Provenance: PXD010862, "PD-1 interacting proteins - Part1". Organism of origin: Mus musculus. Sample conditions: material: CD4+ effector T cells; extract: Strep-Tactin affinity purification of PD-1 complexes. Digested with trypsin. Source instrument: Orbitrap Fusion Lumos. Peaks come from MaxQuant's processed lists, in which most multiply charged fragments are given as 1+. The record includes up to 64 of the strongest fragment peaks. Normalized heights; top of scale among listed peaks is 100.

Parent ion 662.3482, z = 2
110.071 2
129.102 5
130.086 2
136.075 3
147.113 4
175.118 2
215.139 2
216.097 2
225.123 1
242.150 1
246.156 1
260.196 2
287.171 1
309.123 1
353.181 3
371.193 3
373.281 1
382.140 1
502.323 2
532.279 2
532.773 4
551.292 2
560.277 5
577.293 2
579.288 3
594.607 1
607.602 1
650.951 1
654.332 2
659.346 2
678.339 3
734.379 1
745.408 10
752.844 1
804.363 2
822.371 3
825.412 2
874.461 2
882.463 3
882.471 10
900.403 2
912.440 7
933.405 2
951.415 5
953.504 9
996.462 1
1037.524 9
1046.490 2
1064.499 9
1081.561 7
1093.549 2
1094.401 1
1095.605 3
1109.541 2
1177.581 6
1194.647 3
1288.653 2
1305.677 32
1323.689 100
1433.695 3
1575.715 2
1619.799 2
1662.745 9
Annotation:
  147.113 y1
  260.196 y2
  373.281 y3
  502.323 y4
  745.408 y7
  882.471 y8
  953.504 y9
  1081.561 y10
  1194.647 y11
  371.193 b3
  579.288 b5
  822.371 b8
  951.415 b9
  1064.499 b10
  1177.581 b11
  129.102 y1-H2O
  130.086 y1-NH3
  532.279 y10-H2O^2+
  532.773 y10-NH3^2+
  225.123 b2-H2O
  353.181 b3-H2O
  804.363 b8-H2O
  933.405 b9-H2O
  1046.490 b10-H2O
  215.139 a2
  551.292 a5
  1323.689 parent
  110.071 imm(H)
ID: ELQAHGADELLK - 0.99
Chemical formula: C57H94N16O20 | Explained intensity: 64% | Cleavages seen: 9 of 11 | Protein's organism: Mus musculus | Order not fixed by the main ion series: G6-D8